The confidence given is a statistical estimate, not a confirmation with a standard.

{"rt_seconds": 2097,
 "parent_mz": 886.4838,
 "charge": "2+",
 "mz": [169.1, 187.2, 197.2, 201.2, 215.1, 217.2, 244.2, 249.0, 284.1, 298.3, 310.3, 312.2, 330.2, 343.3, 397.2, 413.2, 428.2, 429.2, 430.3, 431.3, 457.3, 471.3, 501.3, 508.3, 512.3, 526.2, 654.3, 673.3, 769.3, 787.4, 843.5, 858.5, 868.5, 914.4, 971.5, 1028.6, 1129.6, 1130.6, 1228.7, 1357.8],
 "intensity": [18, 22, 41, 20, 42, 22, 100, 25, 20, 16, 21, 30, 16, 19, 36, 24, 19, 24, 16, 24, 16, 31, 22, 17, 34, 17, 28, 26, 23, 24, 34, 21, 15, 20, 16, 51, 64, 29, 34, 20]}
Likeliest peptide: LTLSEVTGQGLCVGAVPK (prob. 99%)
Calculated monoisotopic mass: 1770.9550 Da
Share of listed intensity explained: 55%
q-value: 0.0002
Interpreted peaks:
244.2	y2
343.3	y3
471.3	y5
673.3	y7
843.5	y9
971.5	y10
1028.6	y11
1129.6	y12
1228.7	y13
1357.8	y14
215.1	b2
197.2	b2-H2O
310.3	b3-H2O
397.2	b4-H2O
526.2	b5-H2O
187.2	a2
1130.6	y12 isotope

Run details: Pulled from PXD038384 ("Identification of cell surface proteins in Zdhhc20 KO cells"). This one is from Mus musculus. The sample: material: pancreatic cancer cells; genotype: wild type (parental); extract: cell surface biotinylation enrichment. Cleaved with trypsin. Acquisition: HCD on Orbitrap Fusion Lumos. MS2 resolution: low (0.5 m/z tolerance).